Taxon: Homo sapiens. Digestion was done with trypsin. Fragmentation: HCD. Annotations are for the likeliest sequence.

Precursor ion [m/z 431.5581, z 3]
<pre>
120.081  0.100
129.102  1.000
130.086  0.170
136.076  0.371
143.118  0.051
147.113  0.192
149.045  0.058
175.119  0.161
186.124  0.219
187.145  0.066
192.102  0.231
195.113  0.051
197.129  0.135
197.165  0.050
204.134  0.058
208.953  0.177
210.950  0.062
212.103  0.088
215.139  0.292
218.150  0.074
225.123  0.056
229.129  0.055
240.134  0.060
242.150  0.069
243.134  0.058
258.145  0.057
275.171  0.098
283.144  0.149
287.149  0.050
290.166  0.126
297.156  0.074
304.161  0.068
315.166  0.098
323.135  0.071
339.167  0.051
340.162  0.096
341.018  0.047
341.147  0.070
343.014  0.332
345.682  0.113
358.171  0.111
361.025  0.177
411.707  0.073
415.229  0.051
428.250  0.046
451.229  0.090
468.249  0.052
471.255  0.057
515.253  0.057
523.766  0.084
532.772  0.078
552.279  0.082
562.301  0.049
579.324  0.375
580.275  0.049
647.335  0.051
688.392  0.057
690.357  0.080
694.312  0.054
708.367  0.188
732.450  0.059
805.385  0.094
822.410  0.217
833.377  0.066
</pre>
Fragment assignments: y1 (147.113) | y4 (579.324) | y4²⁺ (290.166) | y5 (708.367) | y6 (822.410) | y6²⁺ (411.707) | y7²⁺ (468.249) | y8²⁺ (532.772) | b2 (229.129) | b3 (358.171) | b4 (471.255) | y1-H2O (129.102) | y1-NH3 (130.086) | y2-H2O (258.145) | y3-NH3 (415.229) | y4-NH3 (562.301) | y5-H2O (690.357) | y5-H2O²⁺ (345.682) | y6-NH3 (805.385) | y8-H2O²⁺ (523.766) | b2-NH3 (212.103) | b3-H2O (340.162) | b3-NH3 (341.147) | imm(F) (120.081)
Top hit: (carb)-GKELNEFREK, probability 99%
Modifications: carbamylation on the N-terminus
Elemental formula: C55H89N17O19
Monoisotopic mass: 1291.6521 Da
Precursor mass error: +0.3 ppm
Share of listed intensity explained: 46%
Protein's organism: Homo sapiens
Observed mass: 1291.652 Da
Order taken from the database: G1-K2, F7-E9